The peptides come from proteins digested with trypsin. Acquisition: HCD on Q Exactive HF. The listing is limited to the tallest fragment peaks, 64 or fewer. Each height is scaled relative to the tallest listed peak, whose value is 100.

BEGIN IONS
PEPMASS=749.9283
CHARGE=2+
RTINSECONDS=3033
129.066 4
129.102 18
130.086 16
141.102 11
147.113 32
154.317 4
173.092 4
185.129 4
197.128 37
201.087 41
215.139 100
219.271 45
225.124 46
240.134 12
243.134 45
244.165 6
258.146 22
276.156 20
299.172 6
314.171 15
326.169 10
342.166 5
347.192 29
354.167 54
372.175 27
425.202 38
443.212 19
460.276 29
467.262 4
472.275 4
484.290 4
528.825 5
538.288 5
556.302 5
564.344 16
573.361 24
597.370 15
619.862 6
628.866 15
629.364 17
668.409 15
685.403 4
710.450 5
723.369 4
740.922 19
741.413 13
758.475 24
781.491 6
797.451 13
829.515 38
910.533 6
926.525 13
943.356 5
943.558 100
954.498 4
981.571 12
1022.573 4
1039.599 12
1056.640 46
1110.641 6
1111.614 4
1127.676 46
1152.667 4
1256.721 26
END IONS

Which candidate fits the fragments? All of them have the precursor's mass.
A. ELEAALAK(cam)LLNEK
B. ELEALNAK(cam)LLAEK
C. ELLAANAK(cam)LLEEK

Answer: B
b and y ions matched: 12 for A, 21 for B and 7 for C.

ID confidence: 90%
Identified fragments: 147.113: y1 | 276.156: y2 | 347.192: y3 | 460.276: y4 | 573.361: y5 | 758.475: y6 | 829.515: y7 | 943.558: y8 | 472.275: y8^2 | 1056.640: y9 | 528.825: y9^2 | 1127.676: y10 | 564.344: y10^2 | 1256.721: y11 | 628.866: y11^2 | 685.403: y12^2 | 243.134: b2 | 372.175: b3 | 443.212: b4 | 556.302: b5 | 1152.667: b10 | 129.102: y1-H2O | 130.086: y1-NH3 | 258.146: y2-H2O | 926.525: y8-NH3 | 1110.641: y10-NH3 | 619.862: y11-H2O^2 | 225.124: b2-H2O | 354.167: b3-H2O | 425.202: b4-H2O | 538.288: b5-H2O | 723.369: b7-H2O | 215.139: a2 | 740.922: precursor-H2O^2 | 741.413: precursor-NH3^2 | 173.092: internal-EA-CO | 185.129: internal-AL | 201.087: internal-EA | 299.172: internal-ALN | 314.171: internal-LEA | 484.290: internal-LNAK(cam) | 629.364: y11^2 isotope